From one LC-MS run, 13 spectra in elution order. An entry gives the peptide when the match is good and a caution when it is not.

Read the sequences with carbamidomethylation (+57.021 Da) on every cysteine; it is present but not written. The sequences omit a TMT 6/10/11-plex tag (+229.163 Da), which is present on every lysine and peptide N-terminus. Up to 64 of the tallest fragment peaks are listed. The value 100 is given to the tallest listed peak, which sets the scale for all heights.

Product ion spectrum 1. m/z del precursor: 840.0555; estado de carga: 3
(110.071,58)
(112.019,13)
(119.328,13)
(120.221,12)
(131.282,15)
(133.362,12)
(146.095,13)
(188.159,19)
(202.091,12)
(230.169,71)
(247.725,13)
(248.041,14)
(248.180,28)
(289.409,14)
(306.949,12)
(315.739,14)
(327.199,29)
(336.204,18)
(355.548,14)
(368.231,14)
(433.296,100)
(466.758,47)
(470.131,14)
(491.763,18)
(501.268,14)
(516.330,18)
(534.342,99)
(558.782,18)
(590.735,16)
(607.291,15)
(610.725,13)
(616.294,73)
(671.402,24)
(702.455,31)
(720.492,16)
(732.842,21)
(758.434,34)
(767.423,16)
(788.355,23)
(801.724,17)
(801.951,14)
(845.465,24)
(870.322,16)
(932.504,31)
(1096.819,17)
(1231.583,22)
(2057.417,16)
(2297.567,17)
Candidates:
#1 KDDDS[Phospho]DDESQSSHTGK	0.99
Assigned peaks: imm(H) 110.071 | cleaved tag 230.169 | y4-H2O(2+) 327.199 | y4(2+) 336.204 | y2 433.296 | b4(2+) 466.758 | b5-H3PO4(2+) 501.268 | y3-H2O 516.330 | y3 534.342 | b6-H3PO4(2+) 558.782 | b7-H3PO4(2+) 616.294 | y4 671.402 | b2 702.455 | y5 758.434 | b10-H3PO4(2+) 788.355 | y6 845.465 | b4 932.504 | b7-H3PO4 1231.583

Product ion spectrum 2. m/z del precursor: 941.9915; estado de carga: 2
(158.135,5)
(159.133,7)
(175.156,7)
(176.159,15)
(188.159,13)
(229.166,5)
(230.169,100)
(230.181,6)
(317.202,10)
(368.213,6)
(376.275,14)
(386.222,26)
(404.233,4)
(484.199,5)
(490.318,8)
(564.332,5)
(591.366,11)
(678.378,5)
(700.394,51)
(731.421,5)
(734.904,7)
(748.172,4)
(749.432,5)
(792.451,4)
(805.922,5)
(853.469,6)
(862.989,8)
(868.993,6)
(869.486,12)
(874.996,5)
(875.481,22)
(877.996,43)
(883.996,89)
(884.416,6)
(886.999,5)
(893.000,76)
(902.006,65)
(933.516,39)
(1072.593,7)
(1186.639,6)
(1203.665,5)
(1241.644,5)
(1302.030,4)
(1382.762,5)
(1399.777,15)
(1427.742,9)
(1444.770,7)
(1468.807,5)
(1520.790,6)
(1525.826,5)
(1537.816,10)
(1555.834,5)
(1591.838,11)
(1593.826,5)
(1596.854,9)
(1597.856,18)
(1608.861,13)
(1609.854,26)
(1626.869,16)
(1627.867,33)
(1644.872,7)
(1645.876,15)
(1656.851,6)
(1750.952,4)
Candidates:
#1 SS[Phospho]PVNRPSSATNK	0.99
Assigned peaks: cleaved tag 230.169 | b1 317.202 | y1 376.275 | b2-H3PO4 386.222 | b2 484.199 | y2 490.318 | y3 591.366 | y11(2+) 700.394 | y5-H2O 731.421 | y12-H3PO4(2+) 734.904 | y5 749.432 | p-H3PO4(2+) 893.000 | y7 933.516 | y8-NH3 1072.593 | y9-NH3 1186.639 | y9 1203.665 | y11-NH3 1382.762 | y11 1399.777 | y12-H3PO4 1468.807

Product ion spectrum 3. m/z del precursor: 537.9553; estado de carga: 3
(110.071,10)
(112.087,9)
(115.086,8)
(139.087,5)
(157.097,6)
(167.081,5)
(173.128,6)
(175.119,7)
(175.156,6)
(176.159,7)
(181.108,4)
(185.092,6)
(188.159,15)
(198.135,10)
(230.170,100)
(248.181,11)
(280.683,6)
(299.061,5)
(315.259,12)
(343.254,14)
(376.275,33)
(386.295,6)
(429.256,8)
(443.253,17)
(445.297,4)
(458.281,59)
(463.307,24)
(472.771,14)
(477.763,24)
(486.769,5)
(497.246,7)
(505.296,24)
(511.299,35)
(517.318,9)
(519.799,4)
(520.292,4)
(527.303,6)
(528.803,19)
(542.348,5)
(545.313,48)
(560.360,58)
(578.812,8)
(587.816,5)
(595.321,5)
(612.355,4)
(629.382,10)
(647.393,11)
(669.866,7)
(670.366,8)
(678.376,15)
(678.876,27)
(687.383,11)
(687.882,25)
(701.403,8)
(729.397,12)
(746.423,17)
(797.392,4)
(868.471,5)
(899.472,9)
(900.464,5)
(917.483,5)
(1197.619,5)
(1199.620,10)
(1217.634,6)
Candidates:
#1 LDSPSRS[Phospho]PSK	0.99
Assigned peaks: imm(R-NH3) 112.087 | int. SP-CO 157.097 | int. SP-H2O 167.081 | int. SP 185.092 | cleaved tag 230.170 | y3(2+) 280.683 | a1 315.259 | b1 343.254 | y1 376.275 | b6(2+) 443.253 | y2-H2O 445.297 | b2 458.281 | y2 463.307 | b7-H3PO4(2+) 477.763 | p-H3PO4(3+) 505.296 | a3 517.318 | b3-H2O 527.303 | y8-H3PO4(2+) 528.803 | y3-H2O 542.348 | b3 545.313 | y3 560.360 | y4-H3PO4 629.382 | a5 701.403 | b5 729.397 | b6-NH3 868.471

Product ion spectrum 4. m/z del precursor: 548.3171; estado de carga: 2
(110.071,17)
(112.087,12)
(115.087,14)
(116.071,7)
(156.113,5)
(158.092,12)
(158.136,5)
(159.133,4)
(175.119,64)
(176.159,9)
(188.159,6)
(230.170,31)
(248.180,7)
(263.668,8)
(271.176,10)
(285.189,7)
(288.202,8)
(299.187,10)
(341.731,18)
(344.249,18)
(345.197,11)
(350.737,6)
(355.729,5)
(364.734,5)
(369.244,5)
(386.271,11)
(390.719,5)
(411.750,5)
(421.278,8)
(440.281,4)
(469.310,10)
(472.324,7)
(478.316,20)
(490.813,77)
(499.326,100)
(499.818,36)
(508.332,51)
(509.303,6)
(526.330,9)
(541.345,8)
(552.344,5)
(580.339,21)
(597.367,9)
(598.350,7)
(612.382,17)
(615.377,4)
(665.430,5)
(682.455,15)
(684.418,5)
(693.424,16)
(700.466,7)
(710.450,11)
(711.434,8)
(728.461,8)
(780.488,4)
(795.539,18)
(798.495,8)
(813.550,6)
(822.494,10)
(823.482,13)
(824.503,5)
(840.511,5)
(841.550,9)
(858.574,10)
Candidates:
#1 RAS[Phospho]AILR	0.99
Assigned peaks: imm(R-NH3) 112.087 | y1-NH3 158.092 | y1 175.119 | cleaved tag 230.170 | y2-NH3 271.176 | y2 288.202 | b4-H3PO4(2+) 299.187 | b5-H3PO4(2+) 355.729 | b1 386.271 | b2-NH3 440.281 | y4 472.324 | p-H3PO4(2+) 499.326 | b3-H3PO4 526.330 | y5-H3PO4 541.345 | b4-H3PO4 597.367 | y6-H3PO4 612.382 | b5-H3PO4 710.450

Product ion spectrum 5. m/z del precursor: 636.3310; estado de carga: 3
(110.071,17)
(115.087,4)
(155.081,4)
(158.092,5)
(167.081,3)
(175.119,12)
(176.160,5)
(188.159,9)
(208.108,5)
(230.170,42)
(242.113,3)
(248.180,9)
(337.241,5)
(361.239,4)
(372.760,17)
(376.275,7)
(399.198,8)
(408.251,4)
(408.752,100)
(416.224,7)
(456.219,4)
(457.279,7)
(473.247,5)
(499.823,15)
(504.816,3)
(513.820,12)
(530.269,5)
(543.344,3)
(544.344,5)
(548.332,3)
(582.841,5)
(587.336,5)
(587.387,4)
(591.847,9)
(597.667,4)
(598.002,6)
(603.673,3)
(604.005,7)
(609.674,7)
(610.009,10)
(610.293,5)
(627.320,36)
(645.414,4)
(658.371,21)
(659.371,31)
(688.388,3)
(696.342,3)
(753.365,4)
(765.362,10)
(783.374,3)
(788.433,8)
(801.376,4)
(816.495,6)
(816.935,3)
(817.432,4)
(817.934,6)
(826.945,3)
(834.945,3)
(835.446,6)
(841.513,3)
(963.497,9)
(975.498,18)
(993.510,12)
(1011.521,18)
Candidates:
#1 GGKDPLSS[Phospho]PGGPGSR	0.55
#2 GGKDPLS[Phospho]SPGGPGSR	0.45
The site of the modification is ambiguous.
Assigned peaks (first sequence): int. PG 155.081 | y1-NH3 158.092 | y1 175.119 | cleaved tag 230.170 | int. PGS 242.113 | y4-NH3 399.198 | b4(2+) 408.752 | y4 416.224 | y5-NH3 456.219 | b5(2+) 457.279 | y5 473.247 | b6-H2O(2+) 504.816 | b6(2+) 513.820 | y6 530.269 | b7-H2O(2+) 548.332 | b8-H3PO4(2+) 591.847 | p-H3PO4(3+) 603.673 | y7-NH3 610.293 | y7 627.320 | y8-H3PO4 696.342 | y9-H3PO4 783.374 | b4 816.495 | y11-H3PO4 993.510

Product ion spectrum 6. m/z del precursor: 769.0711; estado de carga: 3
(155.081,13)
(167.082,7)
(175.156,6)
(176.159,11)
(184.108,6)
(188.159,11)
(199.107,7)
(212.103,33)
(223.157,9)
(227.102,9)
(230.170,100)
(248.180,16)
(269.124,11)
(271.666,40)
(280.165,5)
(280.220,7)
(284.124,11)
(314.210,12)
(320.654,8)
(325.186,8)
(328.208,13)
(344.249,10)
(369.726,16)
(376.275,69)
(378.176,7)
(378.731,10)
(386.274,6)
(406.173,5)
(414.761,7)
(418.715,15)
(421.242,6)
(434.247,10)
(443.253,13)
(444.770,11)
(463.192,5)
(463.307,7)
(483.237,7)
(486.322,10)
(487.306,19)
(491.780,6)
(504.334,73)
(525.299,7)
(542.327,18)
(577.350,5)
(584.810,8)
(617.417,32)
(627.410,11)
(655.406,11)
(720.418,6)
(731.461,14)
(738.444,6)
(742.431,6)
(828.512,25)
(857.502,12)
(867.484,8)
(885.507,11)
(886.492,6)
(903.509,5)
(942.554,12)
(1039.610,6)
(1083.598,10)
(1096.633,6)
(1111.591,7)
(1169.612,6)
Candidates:
#1 RSS[Phospho]ITEPEGPGGPNIQK	0.80
#2 RS[Phospho]SITEPEGPGGPNIQK	0.20
The site of the modification is ambiguous.
Assigned peaks (first sequence): int. GP 155.081 | int. PN-CO 184.108 | int. EP-CO 199.107 | int. PN 212.103 | int. EP 227.102 | cleaved tag 230.170 | int. GPN 269.124 | b3-H3PO4(2+) 271.666 | int. PEG 284.124 | b3(2+) 320.654 | int. PNI 325.186 | b4-H3PO4(2+) 328.208 | y1 376.275 | b5-H3PO4(2+) 378.731 | b1 386.274 | y5(2+) 414.761 | b5-H2O(2+) 418.715 | b6-H3PO4(2+) 443.253 | b6-H2O(2+) 483.237 | y2-H2O 486.322 | y2-NH3 487.306 | b7-H3PO4(2+) 491.780 | y2 504.334 | b3-H3PO4 542.327 | b9-H3PO4(2+) 584.810 | y3 617.417 | b4-H3PO4 655.406 | y4 731.461 | y5 828.512 | b6-H3PO4 885.507 | y7 942.554 | y8 1039.610 | y9 1096.633 | b8-H3PO4 1111.591

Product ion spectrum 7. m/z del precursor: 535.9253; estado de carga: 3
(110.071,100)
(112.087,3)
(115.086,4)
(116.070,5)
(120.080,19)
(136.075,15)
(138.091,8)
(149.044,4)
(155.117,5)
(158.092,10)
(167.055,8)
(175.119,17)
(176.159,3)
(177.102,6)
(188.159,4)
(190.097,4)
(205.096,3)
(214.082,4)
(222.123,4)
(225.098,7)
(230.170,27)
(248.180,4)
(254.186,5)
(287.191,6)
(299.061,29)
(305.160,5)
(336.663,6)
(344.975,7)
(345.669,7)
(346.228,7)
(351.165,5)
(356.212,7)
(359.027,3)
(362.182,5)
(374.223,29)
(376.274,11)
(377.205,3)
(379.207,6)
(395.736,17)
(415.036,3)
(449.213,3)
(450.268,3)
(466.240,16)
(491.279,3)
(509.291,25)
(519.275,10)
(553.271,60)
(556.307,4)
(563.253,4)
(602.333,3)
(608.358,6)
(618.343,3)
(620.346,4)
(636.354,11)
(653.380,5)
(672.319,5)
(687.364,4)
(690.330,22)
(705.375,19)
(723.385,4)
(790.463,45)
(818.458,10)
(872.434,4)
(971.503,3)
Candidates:
#1 GSYVS[Phospho]IHSSGFR	0.99
Assigned peaks: imm(H) 110.071 | imm(R-NH3) 112.087 | imm(F) 120.080 | imm(Y) 136.075 | y1-NH3 158.092 | y1 175.119 | int. GF-CO 177.102 | int. GF 205.096 | int. HS 225.098 | cleaved tag 230.170 | b1 287.191 | y2-NH3 305.160 | y6-H2O(2+) 336.663 | y6(2+) 345.669 | a2 346.228 | b2-H2O 356.212 | y3-NH3 362.182 | b2 374.223 | y3 379.207 | y4-NH3 449.213 | y4 466.240 | a3 509.291 | b3-H2O 519.275 | y5 553.271 | a4 608.358 | b4-H2O 618.343 | b4 636.354 | y6-H2O 672.319 | y6 690.330 | b5-H3PO4 705.375 | b6-H3PO4 818.458 | y8-H3PO4 872.434 | y9-H3PO4 971.503

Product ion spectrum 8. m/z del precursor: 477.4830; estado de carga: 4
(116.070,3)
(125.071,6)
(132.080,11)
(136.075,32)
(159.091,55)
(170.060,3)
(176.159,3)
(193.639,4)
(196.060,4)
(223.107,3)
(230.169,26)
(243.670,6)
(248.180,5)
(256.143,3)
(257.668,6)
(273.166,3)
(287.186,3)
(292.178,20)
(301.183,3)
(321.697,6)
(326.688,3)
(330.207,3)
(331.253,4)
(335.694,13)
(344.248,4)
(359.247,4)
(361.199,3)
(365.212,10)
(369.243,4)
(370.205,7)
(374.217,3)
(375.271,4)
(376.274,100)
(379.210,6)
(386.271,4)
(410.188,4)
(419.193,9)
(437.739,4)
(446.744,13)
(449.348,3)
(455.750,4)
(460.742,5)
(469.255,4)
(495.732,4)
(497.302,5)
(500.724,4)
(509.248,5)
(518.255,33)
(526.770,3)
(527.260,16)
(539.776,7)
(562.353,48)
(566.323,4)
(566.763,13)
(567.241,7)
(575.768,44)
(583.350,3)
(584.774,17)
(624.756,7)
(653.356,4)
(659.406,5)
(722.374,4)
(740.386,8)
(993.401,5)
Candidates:
#1 RQS[Phospho]SSYDDPWK	0.65
#2 RQSS[Phospho]SYDDPWK	0.30
The site of the modification is ambiguous.
Assigned peaks (first sequence): imm(Y) 136.075 | imm(W) 159.091 | b1(2+) 193.639 | cleaved tag 230.169 | b2(2+) 257.668 | y2-NH3(2+) 273.166 | b3-H3PO4(2+) 292.178 | y3-NH3(2+) 321.697 | y3(2+) 330.207 | b4-H3PO4(2+) 335.694 | y1-NH3 359.247 | y1 376.274 | b5-H3PO4(2+) 379.210 | b1 386.271 | b5-H2O(2+) 419.193 | b6-H3PO4(2+) 460.742 | b2-NH3 497.302 | b6-H2O(2+) 500.724 | b7-H3PO4(2+) 518.255 | y6(2+) 526.770 | y2 562.353 | b7(2+) 567.241 | b8-H3PO4(2+) 575.768 | b3-H3PO4 583.350 | b8(2+) 624.756 | y3 659.406

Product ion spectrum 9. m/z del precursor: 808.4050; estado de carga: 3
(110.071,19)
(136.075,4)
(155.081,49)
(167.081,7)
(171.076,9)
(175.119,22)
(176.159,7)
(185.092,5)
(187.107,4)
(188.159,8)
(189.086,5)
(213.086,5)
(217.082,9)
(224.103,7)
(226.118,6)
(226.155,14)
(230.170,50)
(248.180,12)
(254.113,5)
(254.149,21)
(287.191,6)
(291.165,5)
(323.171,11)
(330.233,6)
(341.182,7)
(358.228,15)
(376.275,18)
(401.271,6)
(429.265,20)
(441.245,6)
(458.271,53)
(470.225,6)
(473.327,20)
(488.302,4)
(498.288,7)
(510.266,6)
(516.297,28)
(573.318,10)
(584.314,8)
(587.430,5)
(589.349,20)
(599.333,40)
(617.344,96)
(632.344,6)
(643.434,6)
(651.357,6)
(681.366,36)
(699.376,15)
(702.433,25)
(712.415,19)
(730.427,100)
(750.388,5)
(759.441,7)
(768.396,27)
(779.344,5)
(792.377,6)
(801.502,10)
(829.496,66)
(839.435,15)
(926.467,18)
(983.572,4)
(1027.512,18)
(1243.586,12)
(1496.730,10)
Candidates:
#1 GAASTLVPGVSETSASPGS[Phospho]PSVR	0.95
Assigned peaks: int. PG 155.081 | int. SP-H2O 167.081 | int. ST-H2O 171.076 | y1 175.119 | int. SP 185.092 | int. VS 187.107 | int. ST 189.086 | int. SE 217.082 | cleaved tag 230.170 | int. VPG 254.149 | b1 287.191 | a2 330.233 | int. PGVS 341.182 | b2 358.228 | a3 401.271 | b3 429.265 | y4-NH3 441.245 | y4 458.271 | int. PGVSE 470.225 | a4 488.302 | b4-H2O 498.288 | b4 516.297 | y6-H3PO4 584.314 | a5 589.349 | b5-H2O 599.333 | b5 617.344 | y7-H3PO4 681.366 | a6 702.433 | b6-H2O 712.415 | b6 730.427 | y8-H3PO4 768.396 | y7 779.344 | a7 801.502 | b7 829.496 | y9-H3PO4 839.435 | y10-H3PO4 926.467 | b9 983.572 | y11-H3PO4 1027.512 | y13-H3PO4 1243.586 | y16-H3PO4 1496.730

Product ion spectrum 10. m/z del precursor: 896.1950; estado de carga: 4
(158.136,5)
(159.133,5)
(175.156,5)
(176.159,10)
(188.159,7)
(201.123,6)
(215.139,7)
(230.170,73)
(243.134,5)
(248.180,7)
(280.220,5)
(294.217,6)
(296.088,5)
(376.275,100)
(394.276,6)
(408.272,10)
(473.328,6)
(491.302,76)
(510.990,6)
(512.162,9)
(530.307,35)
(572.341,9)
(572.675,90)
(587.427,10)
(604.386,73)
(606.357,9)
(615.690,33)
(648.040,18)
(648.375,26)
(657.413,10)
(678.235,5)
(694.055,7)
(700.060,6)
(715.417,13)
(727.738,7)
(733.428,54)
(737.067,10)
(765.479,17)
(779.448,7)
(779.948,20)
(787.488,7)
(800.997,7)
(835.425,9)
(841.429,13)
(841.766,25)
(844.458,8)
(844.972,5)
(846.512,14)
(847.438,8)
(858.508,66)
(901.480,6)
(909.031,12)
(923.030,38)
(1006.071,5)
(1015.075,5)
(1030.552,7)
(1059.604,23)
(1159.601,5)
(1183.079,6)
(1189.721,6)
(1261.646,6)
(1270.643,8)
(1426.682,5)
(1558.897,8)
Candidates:
#1 KVEEDLKADEPSS[Phospho]EES[Phospho]DLEIDK	0.50
#2 KVEEDLKADEPS[Phospho]SEES[Phospho]DLEIDK	0.40
The site of the modification is ambiguous.
Assigned peaks (first sequence): int. LE-CO 215.139 | cleaved tag 230.170 | int. LE 243.134 | b1(2+) 294.217 | y1 376.275 | b3(2+) 408.272 | y2 491.302 | b5(2+) 530.307 | b9(3+) 572.675 | b1 587.427 | y3 604.386 | b10(3+) 615.690 | b11(3+) 648.040 | b11(3+) 13C 648.375 | int. DLKA 657.413 | y4-H2O 715.417 | y4 733.428 | b7(2+) 765.479 | b8(2+) 800.997 | y5 846.512 | b9(2+) 858.508 | b10(2+) 923.030 | b12-H2O(2+) 1006.071 | b12(2+) 1015.075 | y7-H3PO4 1030.552 | b5 1059.604 | y8-H3PO4 1159.601

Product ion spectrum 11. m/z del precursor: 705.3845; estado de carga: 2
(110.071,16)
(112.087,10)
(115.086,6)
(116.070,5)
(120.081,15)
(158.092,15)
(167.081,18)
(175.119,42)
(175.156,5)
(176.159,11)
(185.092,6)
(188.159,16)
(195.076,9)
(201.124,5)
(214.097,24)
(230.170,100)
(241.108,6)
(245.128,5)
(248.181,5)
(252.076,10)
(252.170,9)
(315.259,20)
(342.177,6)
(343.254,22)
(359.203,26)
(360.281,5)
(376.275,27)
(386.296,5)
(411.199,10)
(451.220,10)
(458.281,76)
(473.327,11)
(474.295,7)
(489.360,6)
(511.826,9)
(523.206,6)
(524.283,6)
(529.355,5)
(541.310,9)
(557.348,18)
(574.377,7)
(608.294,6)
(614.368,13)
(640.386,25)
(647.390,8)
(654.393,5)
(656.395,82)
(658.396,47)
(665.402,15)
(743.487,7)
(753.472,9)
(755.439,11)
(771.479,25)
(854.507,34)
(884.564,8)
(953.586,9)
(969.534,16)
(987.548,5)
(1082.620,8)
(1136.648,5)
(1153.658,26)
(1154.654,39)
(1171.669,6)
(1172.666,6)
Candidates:
#1 LDVTILS[Phospho]PSR	0.99
Assigned peaks: imm(R-NH3) 112.087 | y1-NH3 158.092 | int. PS-H2O 167.081 | y1 175.119 | int. PS 185.092 | int. VT 201.124 | cleaved tag 230.170 | a1 315.259 | y3-NH3 342.177 | b1 343.254 | y3 359.203 | b2 458.281 | a3 529.355 | y5-H3PO4 541.310 | b3 557.348 | b4-H2O 640.386 | y6-H3PO4 654.393 | p-H3PO4(2+) 656.395 | b4 658.396 | a5 743.487 | b5-H2O 753.472 | y7-H3PO4 755.439 | b5 771.479 | y8-H3PO4 854.507 | b6 884.564 | b7-H3PO4 953.586 | y9-H3PO4 969.534

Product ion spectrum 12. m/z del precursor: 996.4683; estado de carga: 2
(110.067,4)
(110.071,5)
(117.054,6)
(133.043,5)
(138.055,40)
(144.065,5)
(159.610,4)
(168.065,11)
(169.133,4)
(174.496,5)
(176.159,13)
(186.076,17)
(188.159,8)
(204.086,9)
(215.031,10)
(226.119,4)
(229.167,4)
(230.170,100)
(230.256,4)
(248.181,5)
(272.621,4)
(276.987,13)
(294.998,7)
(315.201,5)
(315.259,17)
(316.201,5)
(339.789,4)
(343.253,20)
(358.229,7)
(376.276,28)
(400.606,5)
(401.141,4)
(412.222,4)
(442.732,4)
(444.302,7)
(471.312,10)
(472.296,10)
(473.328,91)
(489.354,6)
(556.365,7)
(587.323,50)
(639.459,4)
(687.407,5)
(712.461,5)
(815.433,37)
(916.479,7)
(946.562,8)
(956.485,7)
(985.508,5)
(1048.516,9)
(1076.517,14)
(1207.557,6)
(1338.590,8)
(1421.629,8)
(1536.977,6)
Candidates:
#1 LEDLDTCMMT[Phospho]PK	0.99
Assigned peaks: imm(C(cam)) 133.043 | cleaved tag 230.170 | a1 315.259 | b1 343.253 | y1 376.276 | a2 444.302 | b2 472.296 | y2 473.328 | y3-H3PO4 556.365 | b3 587.323 | y4-H3PO4 687.407 | b5 815.433 | b6 916.479 | a7 1048.516 | b7 1076.517 | b8 1207.557 | b9 1338.590 | b10-H3PO4 1421.629

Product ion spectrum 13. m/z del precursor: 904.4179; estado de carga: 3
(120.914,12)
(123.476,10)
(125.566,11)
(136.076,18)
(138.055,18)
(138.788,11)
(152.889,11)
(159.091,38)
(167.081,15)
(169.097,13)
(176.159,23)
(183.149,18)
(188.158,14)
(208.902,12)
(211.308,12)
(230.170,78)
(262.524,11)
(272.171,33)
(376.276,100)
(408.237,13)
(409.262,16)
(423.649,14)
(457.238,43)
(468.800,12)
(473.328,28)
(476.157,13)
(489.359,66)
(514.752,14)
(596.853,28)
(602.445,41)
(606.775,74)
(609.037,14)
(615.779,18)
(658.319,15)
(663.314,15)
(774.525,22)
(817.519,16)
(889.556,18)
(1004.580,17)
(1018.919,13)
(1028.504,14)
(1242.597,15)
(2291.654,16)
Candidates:
#1 RGTGQS[Phospho]DDS[Phospho]DIWDDTALIK	0.65
#2 RGT[Phospho]GQSDDS[Phospho]DIWDDTALIK	0.25
The site of the modification is ambiguous.
Assigned peaks (first sequence): imm(W) 159.091 | cleaved tag 230.170 | y1 376.276 | b7-H3PO4(2+) 457.238 | y2 489.359 | b8-H3PO4(2+) 514.752 | y3 602.445 | y5 774.525 | y6 889.556 | y7 1004.580 | b8-H3PO4 1028.504

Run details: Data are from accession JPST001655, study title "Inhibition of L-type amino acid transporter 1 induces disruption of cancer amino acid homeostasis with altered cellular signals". The sample derives from Homo sapiens. Proteins were digested with trypsin. Instrument used: Q Exactive.